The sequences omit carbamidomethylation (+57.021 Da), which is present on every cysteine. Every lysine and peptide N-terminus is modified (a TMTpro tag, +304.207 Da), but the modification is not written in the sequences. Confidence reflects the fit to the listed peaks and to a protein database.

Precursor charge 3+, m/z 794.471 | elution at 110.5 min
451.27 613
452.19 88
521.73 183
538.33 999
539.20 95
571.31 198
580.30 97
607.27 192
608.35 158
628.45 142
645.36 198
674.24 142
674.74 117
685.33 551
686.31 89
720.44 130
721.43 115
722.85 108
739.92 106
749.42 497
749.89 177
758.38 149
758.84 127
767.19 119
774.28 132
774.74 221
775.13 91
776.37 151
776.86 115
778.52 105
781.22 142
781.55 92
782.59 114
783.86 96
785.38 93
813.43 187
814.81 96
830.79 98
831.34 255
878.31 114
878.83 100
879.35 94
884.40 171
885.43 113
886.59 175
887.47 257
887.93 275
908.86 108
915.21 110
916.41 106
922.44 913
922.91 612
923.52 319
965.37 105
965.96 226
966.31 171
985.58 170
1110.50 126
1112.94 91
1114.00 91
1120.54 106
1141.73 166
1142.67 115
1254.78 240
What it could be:
#1 QVILQVGVINEAQFSK	firm
Formula: C96[13C]14H183N23[15N]4O30; Cleavages seen: 11 of 15; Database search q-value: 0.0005; Protein match: Desmocollin-1 (DSC1, Q08554); Neutral mass: 2380.391 Da; Residues whose order the peaks leave open: Q1-I3, G7-V8, N10-E11
What each peak is: y1 451.27; y2 538.33; y3 685.33; y4 813.43; y5 884.40; b3 645.36; b4 758.38; b5 886.59; b6 985.58; b8 1141.73; b8^2 571.31; b9 1254.78; b11^2 749.42; b14^2 922.44; y7-NH3 1110.50; y1 13C 452.19; y2 13C 539.20; y3 13C 686.31; y5 13C 885.43; b8 13C 1142.67

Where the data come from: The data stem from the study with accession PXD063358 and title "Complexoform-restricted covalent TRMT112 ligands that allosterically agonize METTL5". The sample comes from Homo sapiens. Experimental condition: strain: Ramos; material: cells; extract: streptavidin enrichment of probe-labelled proteins (protein-directed ABPP); method: TMT multiplex, MS3, Orbitrap; multiplexed conditions: DMSO or competitors FWG-1A, FWG-1B, FWG-2A, FWG-2B (50 µM, 3 h) followed by alkyne probes FWG-3A, FWG-3B, FWG-4A, FWG-4B (10 µM, 1 h); fraction: 09. Proteins were subjected to digestion with trypsin. Fragmentation = CID. The fragment scans are low resolution (about ±0.5 m/z).